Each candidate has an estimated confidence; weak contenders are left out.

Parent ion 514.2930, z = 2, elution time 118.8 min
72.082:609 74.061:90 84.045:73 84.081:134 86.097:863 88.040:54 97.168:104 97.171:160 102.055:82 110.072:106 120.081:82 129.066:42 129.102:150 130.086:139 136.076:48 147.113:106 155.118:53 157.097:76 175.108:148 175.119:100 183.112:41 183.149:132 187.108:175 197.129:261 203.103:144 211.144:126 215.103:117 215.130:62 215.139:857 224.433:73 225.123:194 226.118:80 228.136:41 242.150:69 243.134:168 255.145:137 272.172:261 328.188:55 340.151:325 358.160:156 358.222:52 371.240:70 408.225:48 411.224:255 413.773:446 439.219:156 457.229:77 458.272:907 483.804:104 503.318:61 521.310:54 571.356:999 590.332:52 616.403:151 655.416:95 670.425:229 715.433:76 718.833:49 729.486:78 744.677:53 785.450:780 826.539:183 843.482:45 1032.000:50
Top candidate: EIDVISVPR - very high
Error: +0.5 ppm | Matched intensity: 66% | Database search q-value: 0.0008 | From protein: Kinesin-like protein Klp10A (Klp10A, Q960Z0) | Location: 297-305 | Organism: Drosophila melanogaster | Observed mass: 1026.571 Da | Residues the ladder does not order: E1-I2
Fragment annotation: imm(V) (72.082) | imm(E-H2O) (84.045) | imm(L/I) (86.097) | imm(D) (88.040) | a1 (102.055) | y1 (175.119) | internal-SV (187.108) | internal-VP (197.129) | internal-DV (215.103) | a2 (215.139) | b2-H2O (225.123) | b2 (243.134) | y2-NH3 (255.145) | y2 (272.172) | internal-IDV (328.188) | b3-H2O (340.151) | b3 (358.160) | y3 (371.240) | b4-H2O (439.219) | b4 (457.229) | y4 (458.272) | y5 (571.356) | y6 (670.425) | y7 (785.450)
Further peaks fit a co-eluting peptide: TTPLLIGSVK, 2+, precursor 514.82. Ions: y1 (147.113) | b2 (203.103) | y5 (503.318) | y6 (616.403) | y7 (729.486) | y8 (826.539)

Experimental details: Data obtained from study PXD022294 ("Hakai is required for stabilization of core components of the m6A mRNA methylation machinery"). Sample source (organism): Drosophila melanogaster. The sample: strain: S2R+; material: cells; genotype: control knockdown (lacZ dsRNA). The digestion used trypsin. Measured on Q Exactive Plus (HCD).